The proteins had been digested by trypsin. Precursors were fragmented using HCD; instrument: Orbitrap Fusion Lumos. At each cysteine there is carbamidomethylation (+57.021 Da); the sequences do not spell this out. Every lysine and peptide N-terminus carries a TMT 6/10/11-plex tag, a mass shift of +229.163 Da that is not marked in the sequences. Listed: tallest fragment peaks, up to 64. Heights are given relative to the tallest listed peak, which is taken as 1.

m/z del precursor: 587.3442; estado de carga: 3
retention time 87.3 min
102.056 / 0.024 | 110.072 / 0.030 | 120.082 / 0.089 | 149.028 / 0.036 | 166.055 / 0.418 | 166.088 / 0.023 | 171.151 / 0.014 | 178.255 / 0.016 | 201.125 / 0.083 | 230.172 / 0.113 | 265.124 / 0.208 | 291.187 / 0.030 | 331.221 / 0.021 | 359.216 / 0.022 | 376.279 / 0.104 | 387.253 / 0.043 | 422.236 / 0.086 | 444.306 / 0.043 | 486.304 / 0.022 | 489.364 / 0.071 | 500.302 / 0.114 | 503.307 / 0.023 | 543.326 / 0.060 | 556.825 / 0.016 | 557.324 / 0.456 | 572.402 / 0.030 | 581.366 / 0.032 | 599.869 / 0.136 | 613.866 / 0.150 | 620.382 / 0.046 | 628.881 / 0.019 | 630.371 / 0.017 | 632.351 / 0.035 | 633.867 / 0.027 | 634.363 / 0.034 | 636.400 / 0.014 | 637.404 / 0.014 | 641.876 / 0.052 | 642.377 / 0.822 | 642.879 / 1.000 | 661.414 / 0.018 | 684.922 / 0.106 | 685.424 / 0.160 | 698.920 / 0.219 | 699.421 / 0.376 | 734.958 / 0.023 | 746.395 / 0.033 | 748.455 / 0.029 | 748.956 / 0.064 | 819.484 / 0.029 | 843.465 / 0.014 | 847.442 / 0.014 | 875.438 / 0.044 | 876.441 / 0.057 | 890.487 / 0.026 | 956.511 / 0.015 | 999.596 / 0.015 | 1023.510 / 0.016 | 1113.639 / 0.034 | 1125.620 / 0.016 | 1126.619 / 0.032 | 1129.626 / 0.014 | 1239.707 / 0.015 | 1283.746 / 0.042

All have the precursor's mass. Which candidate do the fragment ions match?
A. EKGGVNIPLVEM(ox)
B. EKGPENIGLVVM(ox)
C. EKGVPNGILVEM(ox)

Which one? B, EKGPENIGLVVM(ox).

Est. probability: 0.99
Interpreted peaks: 166.055 = y1 | 265.124 = y2 | 359.216 = b1 | 387.253 = b3^2 | 999.596 = b5 | 500.302 = b5^2 | 1113.639 = b6 | 557.324 = b6^2 | 613.866 = b7^2 | 1283.746 = b8 | 642.377 = b8^2 | 698.920 = b9^2 | 748.455 = b10^2 | 201.125 = y2-64 | 633.867 = b8-17^2 | 331.221 = a1 | 102.056 = Imm-E | 230.172 = whole tag | 634.363 = b8-17^2 13C | 642.879 = b8^2 13C